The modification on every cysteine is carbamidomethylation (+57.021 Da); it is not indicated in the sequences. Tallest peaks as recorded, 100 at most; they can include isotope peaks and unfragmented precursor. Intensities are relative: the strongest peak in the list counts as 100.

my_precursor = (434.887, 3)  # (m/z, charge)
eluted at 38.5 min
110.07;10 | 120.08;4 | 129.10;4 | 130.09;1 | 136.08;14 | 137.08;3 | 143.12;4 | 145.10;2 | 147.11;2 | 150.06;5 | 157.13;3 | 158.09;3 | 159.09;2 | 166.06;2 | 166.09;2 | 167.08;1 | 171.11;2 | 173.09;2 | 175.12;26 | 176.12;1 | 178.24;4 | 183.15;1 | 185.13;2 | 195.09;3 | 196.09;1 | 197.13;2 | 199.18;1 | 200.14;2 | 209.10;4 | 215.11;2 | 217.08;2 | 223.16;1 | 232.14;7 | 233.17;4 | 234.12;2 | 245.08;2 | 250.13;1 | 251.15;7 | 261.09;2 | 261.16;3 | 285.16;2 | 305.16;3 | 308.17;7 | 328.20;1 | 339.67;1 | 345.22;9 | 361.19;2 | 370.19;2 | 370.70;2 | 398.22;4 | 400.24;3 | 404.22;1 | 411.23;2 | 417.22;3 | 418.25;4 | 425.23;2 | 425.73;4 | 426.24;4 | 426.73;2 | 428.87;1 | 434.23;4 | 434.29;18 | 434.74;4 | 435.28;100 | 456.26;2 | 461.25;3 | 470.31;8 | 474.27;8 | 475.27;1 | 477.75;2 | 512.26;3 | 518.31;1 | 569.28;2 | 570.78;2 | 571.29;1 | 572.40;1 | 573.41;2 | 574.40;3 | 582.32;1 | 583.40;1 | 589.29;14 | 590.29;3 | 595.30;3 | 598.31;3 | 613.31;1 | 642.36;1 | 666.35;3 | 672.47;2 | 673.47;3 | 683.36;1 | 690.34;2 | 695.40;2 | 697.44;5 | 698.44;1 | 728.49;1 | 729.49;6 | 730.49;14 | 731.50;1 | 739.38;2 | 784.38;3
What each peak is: y1 +R 175.12 | y2 +G 232.14 | y3 +L 345.22 | y4 +E 474.27 | y5 +D 589.29 | y6 +T 690.34 | b2 +LH 251.15 | b3 +F 398.22 | b4 +N 512.26 | b5 +T 613.31 | y1-NH3 158.09 | y2-NH3 215.11 | y3-NH3 328.20 | y4-H2O 456.26 | b5-H2O 595.30 | a2 223.16 | imm. H 110.07 | imm. F 120.08 | y1 iso1 176.12 | y4 iso1 475.27 | y5 iso1 590.29
Peptide call: LHFNTTDELGR (0.99)
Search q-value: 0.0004
Order not fixed by the main ion series: L1-H2

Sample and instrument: The sample was sourced from Moorella thermoacetica ATCC 39073. The digestion used trypsin. Acquired on Orbitrap Fusion Lumos with HCD.